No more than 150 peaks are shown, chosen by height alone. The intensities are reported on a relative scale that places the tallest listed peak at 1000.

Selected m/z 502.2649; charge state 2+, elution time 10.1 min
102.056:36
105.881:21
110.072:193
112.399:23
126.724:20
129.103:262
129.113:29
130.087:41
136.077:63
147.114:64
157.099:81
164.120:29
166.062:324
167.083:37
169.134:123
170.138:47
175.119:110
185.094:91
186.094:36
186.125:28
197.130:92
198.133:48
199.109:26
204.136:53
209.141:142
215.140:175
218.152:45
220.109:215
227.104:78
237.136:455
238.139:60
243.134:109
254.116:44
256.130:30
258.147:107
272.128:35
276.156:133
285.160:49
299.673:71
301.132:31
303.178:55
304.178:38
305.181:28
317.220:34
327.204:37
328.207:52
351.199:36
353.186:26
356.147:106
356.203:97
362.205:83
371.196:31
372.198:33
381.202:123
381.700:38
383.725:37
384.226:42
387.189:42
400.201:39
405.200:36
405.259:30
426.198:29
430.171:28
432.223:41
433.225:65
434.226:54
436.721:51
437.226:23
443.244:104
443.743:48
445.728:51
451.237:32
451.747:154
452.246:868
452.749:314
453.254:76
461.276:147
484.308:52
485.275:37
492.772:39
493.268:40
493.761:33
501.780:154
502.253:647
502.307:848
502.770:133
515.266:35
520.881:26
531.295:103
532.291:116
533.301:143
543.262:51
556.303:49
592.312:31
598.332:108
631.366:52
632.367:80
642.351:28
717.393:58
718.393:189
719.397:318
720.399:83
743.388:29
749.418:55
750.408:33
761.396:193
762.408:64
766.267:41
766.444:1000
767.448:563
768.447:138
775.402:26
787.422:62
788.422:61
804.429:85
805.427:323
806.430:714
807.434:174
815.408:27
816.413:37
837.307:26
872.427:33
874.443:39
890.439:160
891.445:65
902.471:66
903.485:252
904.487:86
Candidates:
1) LEYHVGTGK: 99%
Theoretical neutral mass: 1002.5134 Da
Explained intensity: 17%
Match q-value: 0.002
Protein match: Polyisoprenoid-binding protein (C3Y92_03155, A0A4P6HGM1)
Location: 205-213
Measured neutral mass: 1002.515 Da
Residues the ladder does not order: G6-T7
What each peak is: 102.056 immonium E | 110.072 immonium H | 129.103 y1-H2O | 130.087 y1-NH3 | 136.077 immonium Y | 147.114 y1 | 186.125 y2-H2O | 204.136 y2 | 215.140 a2 | 243.134 b2 | 272.128 b4++ | 299.673 y6++ | 362.205 y4 | 372.198 y7-H2O++ | 381.202 y7++ | 381.700 y7++ iso1 | 436.721 y8-H2O++ | 437.226 y8-H2O++ iso1 | 445.728 y8++ | 461.276 y5 | 493.268 parent-H2O++ | 493.761 parent-NH3++ | 515.266 a4 | 543.262 b4 | 598.332 y6 | 743.388 y7-H2O | 761.396 y7 | 872.427 y8-H2O | 890.439 y8 | 891.445 y8 iso1
Another precursor seems to contribute: VPSSVVEQR (2+, m/z 500.78): 175.119 y1 | 197.130 b2 | 303.178 y2 | 371.196 b4 | 432.223 y3 | 531.295 y4 | 717.393 y6 | 804.429 y7

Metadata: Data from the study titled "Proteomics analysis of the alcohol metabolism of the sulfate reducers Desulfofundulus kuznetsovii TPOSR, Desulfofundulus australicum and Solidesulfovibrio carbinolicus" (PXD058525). Enzyme used for proteolysis: trypsin. Acquisition: HCD on Orbitrap Exploris 480.